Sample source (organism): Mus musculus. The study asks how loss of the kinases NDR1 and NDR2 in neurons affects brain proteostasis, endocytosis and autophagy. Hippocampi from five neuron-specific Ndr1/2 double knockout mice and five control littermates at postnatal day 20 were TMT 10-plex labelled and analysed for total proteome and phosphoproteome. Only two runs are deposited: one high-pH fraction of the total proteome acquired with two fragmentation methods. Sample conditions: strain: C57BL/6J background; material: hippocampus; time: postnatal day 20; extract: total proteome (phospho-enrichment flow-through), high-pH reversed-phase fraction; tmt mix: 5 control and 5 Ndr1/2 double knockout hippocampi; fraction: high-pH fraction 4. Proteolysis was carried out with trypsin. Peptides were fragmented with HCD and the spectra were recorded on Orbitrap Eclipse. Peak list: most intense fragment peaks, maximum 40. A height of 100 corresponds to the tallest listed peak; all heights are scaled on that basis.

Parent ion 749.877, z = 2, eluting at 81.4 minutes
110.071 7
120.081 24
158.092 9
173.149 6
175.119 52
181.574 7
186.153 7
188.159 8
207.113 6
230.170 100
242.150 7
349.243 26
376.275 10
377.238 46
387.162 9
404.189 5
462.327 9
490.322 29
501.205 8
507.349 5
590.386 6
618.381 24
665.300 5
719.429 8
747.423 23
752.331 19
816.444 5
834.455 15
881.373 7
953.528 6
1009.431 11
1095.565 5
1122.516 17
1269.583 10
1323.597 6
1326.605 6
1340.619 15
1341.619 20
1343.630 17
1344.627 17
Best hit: (+229.16)-FLQESFNNDR
ID confidence: 99%
Modified residues: a TMT 6/10/11-plex tag on the N-terminus | Molecular formula: C63[13C]4H100N17[15N]O21 | Calculated monoisotopic mass: 1497.7415 Da | Share of listed intensity explained: 75% | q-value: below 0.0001 | Measured neutral mass: 1497.739 Da | Order taken from the database: F6-N7, N8-D9
Peaks accounted for:
120.081  imm F
158.092  y1-NH3
175.119  y1
230.170  cleaved tag
242.150  int LQ
349.243  a1
377.238  b1
387.162  y3-NH3
404.189  y3
462.327  a2
490.322  b2
501.205  y4-NH3
590.386  a3
618.381  b3
665.300  y5
719.429  a4
747.423  b4
752.331  y6
816.444  b5-H2O
834.455  b5
881.373  y7
1009.431  y8
1095.565  b7
1122.516  y9